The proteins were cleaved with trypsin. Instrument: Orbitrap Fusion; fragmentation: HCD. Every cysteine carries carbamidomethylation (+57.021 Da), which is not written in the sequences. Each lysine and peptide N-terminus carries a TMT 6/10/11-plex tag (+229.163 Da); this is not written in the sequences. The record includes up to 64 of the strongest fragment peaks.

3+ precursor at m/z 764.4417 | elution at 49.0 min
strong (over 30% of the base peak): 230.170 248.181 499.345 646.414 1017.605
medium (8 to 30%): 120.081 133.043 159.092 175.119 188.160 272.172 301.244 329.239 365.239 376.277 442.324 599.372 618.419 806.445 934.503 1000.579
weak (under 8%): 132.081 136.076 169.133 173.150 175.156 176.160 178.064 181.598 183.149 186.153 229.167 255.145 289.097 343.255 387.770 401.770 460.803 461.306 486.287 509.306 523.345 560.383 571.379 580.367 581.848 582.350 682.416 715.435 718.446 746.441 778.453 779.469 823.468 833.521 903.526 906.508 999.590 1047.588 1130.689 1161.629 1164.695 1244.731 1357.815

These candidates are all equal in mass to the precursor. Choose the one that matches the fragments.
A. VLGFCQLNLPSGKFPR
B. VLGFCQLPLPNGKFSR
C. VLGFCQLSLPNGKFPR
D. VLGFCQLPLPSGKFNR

The answer is A. Count of matched b and y ions: 16 for A, 11 for B, 13 for C and 11 for D.

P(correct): 99%
Assignments:
whole tag: 230.170
b4: 646.414
y7: 1017.605
b3: 499.345
Imm-F: 120.081
b1: 329.239
a1: 301.244
b6: 934.503
b5: 806.445
b2: 442.324
a4: 618.419
y1: 175.119
Imm-C(cam): 133.043
y7-NH3: 1000.579
internal PSGK: 599.372
y2: 272.172
y9: 1244.731
internal CQ: 289.097
y7(2+): 509.306
internal PSGKF: 746.441
a5: 778.453
a6: 906.508
y8: 1130.689
b8: 1161.629
y2-NH3: 255.145
y10: 1357.815
b7: 1047.588
y6-NH3: 903.526
y7-H2O: 999.590
y5: 833.521